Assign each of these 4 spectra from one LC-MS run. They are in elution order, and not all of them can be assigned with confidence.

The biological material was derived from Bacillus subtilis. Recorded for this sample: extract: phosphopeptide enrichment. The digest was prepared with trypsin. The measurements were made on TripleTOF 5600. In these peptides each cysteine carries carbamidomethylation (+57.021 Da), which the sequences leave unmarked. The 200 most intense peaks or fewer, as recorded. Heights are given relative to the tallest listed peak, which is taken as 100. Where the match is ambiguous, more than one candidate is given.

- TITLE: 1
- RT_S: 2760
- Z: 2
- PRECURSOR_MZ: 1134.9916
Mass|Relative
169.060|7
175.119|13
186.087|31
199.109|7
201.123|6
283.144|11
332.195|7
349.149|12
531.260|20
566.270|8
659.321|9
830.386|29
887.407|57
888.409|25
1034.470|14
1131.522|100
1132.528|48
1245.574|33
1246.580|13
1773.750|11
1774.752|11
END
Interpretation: GQYFGGGQNDNPFGGNQNNQR
Est. probability: 99%
Peak assignments: 169.060 = b2-NH3, 175.119 = y1, 186.087 = b2, 349.149 = b3, 531.260 = y4, 566.270 = y10++, 659.321 = y5, 830.386 = y7, 887.407 = y8, 888.409 = y8 13C, 1034.470 = y9, 1131.522 = y10, 1132.528 = y10 13C, 1245.574 = y11, 1246.580 = y11 13C, 1773.750 = y17, 1774.752 = y17 13C

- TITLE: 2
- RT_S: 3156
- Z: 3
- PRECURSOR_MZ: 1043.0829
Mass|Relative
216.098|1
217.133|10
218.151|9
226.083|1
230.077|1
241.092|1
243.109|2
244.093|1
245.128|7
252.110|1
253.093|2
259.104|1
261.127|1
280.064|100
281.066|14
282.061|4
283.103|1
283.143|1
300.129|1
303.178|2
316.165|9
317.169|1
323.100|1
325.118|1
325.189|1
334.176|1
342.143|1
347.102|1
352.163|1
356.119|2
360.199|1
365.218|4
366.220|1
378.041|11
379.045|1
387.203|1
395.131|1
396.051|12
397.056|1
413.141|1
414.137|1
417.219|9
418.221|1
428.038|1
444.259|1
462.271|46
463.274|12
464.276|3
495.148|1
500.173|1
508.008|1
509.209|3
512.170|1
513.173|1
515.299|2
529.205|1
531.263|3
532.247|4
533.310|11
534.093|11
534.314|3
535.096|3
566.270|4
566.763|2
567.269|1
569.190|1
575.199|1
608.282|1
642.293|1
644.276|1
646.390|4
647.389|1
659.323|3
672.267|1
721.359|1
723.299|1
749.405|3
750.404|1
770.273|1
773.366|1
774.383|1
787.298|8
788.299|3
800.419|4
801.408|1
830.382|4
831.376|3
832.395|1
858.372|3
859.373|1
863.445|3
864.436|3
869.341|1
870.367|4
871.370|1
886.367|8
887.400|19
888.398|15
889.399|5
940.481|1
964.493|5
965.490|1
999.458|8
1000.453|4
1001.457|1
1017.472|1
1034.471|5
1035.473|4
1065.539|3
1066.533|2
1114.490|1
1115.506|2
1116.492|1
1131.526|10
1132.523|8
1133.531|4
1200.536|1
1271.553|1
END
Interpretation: YNEGNS[+79.9663]GGGQYFGGGQNDNPFGGNQNNQR
Est. probability: 50%
Close rivals: YNEGNSGGGQY[+79.9663]FGGGQNDNPFGGNQNNQR, 40%
The site of the modification is ambiguous.
Peak assignments (best match): 303.178 = y2, 417.219 = y3, 418.221 = y3 13C, 531.263 = y4, 566.270 = y10++, 642.293 = y5-NH3, 659.323 = y5, 773.366 = y6, 830.382 = y7, 870.367 = y8-NH3, 871.370 = y8-NH3 13C, 887.400 = y8, 888.398 = y8 13C, 889.399 = y8 13C2, 1034.471 = y9, 1035.473 = y9 13C, 1114.490 = y10-NH3, 1131.526 = y10, 1132.523 = y10 13C, 1133.531 = y10 13C2

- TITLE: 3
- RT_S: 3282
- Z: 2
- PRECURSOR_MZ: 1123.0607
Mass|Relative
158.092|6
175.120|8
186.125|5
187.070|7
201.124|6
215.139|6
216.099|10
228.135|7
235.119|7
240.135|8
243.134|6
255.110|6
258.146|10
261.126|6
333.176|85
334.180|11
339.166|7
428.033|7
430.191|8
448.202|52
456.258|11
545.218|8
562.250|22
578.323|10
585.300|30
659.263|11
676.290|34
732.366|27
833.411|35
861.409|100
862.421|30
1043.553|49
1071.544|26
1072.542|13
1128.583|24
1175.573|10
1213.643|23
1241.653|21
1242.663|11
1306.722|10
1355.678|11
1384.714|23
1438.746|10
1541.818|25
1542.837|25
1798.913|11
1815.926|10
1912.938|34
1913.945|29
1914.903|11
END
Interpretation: AIRDEFEPIGLNTLNNN[+0.9840]GEK
Est. probability: 99%
Peak assignments: 187.070 = int(GE), 215.139 = int(TL), 216.099 = int(NT), 228.135 = int(LN), 258.146 = y2-H2O, 333.176 = y3, 334.180 = y3 13C, 430.191 = y4-H2O, 448.202 = y4, 456.258 = b4, 545.218 = y5-NH3, 562.250 = y5, 585.300 = b5, 659.263 = y6-NH3, 676.290 = y6, 732.366 = b6, 833.411 = a7, 861.409 = b7, 1043.553 = a9, 1071.544 = b9, 1072.542 = b9 13C, 1128.583 = b10, 1241.653 = b11, 1242.663 = b11 13C, 1355.678 = b12, 1384.714 = y13, 1438.746 = b13-H2O, 1912.938 = b17, 1913.945 = b17 13C

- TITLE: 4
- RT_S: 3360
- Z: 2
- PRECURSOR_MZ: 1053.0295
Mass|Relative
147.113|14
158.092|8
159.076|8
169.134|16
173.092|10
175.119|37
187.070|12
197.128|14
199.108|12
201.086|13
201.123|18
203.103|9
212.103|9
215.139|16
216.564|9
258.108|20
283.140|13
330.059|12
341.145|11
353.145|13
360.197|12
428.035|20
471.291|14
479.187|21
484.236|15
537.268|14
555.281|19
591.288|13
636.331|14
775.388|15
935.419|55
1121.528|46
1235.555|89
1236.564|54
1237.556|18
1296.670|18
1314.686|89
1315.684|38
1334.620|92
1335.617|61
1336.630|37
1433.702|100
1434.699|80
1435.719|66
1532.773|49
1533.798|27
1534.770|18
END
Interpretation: AEGTTLVVVNSVCGCAAGLAR
Est. probability: 99%
Peak assignments: 158.092 = y1-NH3, 159.076 = int(GT), 173.092 = a2, 175.119 = y1, 187.070 = int(EG), 197.128 = int(TL-H2O), 201.086 = b2, 203.103 = int(TT), 215.139 = int(TL), 258.108 = b3, 341.145 = b4-H2O, 555.281 = b6-H2O, 775.388 = y8, 935.419 = y9, 1121.528 = y11, 1235.555 = y12, 1236.564 = y12 13C, 1334.620 = y13, 1335.617 = y13 13C, 1336.630 = y13 13C2, 1433.702 = y14, 1434.699 = y14 13C, 1532.773 = y15